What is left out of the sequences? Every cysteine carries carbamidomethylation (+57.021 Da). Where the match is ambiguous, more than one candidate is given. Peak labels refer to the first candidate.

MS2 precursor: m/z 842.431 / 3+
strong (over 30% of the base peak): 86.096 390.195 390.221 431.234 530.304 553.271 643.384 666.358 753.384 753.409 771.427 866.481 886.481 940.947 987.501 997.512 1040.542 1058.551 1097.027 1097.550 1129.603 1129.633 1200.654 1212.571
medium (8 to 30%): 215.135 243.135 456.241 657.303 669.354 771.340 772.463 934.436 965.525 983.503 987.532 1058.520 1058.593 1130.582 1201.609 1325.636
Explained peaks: 86.096 = imm. L/I | 215.135 = a2 | 243.135 = b2 | 431.234 = y3 | 456.241 = LDNL internal | 530.304 = y4 | 643.384 = y5 | 657.303 = b6 | 771.340 = b7 | 886.481 = y7 | 983.503 = b9 | 987.532 = y8 | 1040.542 = y9-H2O | 1058.551 = y9 | 1129.603 = y10 | 1200.654 = y11 | 1212.571 = b11 | 1325.636 = b12
Peptide: LEEGEVNVLDNLAAATDQLVQQR (99%)
PTMs: none; Molecular formula: C106H177N31O40; Theoretical neutral mass: 2524.2769 Da; Matched intensity: 40%; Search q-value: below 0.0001; Source protein: E3 ubiquitin-protein ligase TRIM22 (TRIM22, Q8IYM9)

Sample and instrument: Organism: Homo sapiens. The proteins had been digested by trypsin. Instrument = TripleTOF 5600.